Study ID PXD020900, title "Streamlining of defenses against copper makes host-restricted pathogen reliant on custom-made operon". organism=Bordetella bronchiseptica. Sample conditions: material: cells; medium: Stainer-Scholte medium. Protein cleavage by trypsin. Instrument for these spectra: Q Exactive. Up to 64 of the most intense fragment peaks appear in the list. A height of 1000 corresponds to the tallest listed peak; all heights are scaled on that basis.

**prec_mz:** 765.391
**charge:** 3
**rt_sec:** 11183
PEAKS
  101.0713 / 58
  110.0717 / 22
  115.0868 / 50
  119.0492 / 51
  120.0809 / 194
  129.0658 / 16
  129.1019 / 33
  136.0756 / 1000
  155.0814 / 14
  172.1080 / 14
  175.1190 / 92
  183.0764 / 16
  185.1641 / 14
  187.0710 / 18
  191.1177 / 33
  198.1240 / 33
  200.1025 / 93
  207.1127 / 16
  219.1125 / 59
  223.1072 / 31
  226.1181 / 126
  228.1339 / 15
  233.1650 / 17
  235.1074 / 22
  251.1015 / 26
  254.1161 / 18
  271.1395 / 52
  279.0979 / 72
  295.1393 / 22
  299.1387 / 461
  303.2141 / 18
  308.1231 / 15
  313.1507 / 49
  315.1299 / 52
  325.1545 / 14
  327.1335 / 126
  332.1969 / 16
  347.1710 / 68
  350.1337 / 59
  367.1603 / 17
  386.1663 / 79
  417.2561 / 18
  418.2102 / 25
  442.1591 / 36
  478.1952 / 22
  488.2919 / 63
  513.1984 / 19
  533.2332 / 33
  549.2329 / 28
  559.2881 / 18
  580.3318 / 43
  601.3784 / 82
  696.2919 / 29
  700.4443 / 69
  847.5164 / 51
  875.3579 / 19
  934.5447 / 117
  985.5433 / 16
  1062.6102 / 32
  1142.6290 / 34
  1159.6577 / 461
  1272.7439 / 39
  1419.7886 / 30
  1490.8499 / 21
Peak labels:
175.1190 y1 +R
303.2141 y2 +K
417.2561 y3 +N
488.2919 y4 +A
601.3784 y5 +I
700.4443 y6 +V
847.5164 y7 +F
934.5447 y8 +S
1062.6102 y9 +Q
1159.6577 y10 +P
580.3318 y10 2+
1272.7439 y11 +I
1490.8499 y13 +AF
327.1335 b2 +YY
875.3579 b7
1142.6290 y10-NH3
299.1387 a2
172.1080 internal-AQ-CO
187.0710 internal-DA
191.1177 internal-AF-CO
198.1240 internal-PQ-CO
200.1025 internal-AQ
207.1127 internal-SF-CO
219.1125 internal-AF
226.1181 internal-PQ
235.1074 internal-SF
251.1015 internal-YD-CO
271.1395 internal-AQA
279.0979 internal-YD
295.1393 internal-PQS-H2O
313.1507 internal-PQS
315.1299 internal-DAQ
332.1969 internal-AFI
347.1710 internal-QAF
350.1337 internal-YDA
386.1663 internal-DAQA
418.2102 internal-AQAF
442.1591 internal-YYD
478.1952 internal-YDAQ
513.1984 internal-YYDA
559.2881 internal-PQSFV
101.0713 imm(Q)
120.0809 imm(F)
136.0756 imm(Y)
First choice: YYYDAQAFIPQSFVIANKR
Certainty: confident
Modified residues: none
Formula: C109H156N26O29
Share of listed intensity explained: 89%
Bonds covered: 14 of 18
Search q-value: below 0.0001